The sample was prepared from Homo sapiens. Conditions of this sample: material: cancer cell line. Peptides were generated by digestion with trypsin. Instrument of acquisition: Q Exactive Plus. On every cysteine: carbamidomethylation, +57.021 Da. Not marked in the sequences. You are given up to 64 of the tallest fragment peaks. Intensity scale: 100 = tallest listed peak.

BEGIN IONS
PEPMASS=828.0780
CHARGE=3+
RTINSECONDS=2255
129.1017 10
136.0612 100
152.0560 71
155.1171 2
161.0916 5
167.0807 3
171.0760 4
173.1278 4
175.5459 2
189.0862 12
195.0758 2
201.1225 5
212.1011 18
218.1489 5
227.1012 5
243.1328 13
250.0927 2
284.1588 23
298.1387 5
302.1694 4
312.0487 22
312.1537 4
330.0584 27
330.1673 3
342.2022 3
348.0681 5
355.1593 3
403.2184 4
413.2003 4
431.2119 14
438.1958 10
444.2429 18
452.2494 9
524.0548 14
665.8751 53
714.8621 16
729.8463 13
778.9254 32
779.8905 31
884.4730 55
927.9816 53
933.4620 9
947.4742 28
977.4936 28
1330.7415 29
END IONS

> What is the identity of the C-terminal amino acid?
The residue is lysine (K).

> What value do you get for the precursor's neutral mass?
First m/z − 1.00728, then × 3: 2481.212 Da.

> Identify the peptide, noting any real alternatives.
  TSLEVSPNPEPPEKPVRT(+79.97)PEAK | 99%

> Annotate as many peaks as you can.
mz,ion
218.15,y2 +AK
444.24,y4 +PE
714.86,y12^2
933.46,y16^2
189.09,b2 +TS
302.17,b3 +L
431.21,b4 +E
129.10,y1-H2O
201.12,y2-NH3
330.17,y3-NH3
1330.74,y12-H3PO4
665.88,y12-H3PO4^2
778.93,y14-H3PO4^2
884.47,y16-H3PO4^2
927.98,y17-H3PO4^2
171.08,b2-H2O
284.16,b3-H2O
413.20,b4-H2O
161.09,a2
403.22,a4
212.10,int. PN
227.10,int. PE
243.13,int. LE
298.14,int. PEA
342.20,int. LEV
438.20,int. PNPE
452.25,int. PPEK

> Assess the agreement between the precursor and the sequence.
The calculated value is m/z 828.0790, and the resulting error is -1.2 ppm.

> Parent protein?
Bridging integrator 2 (BIN2, Q9UBW5), residues 461 to 482.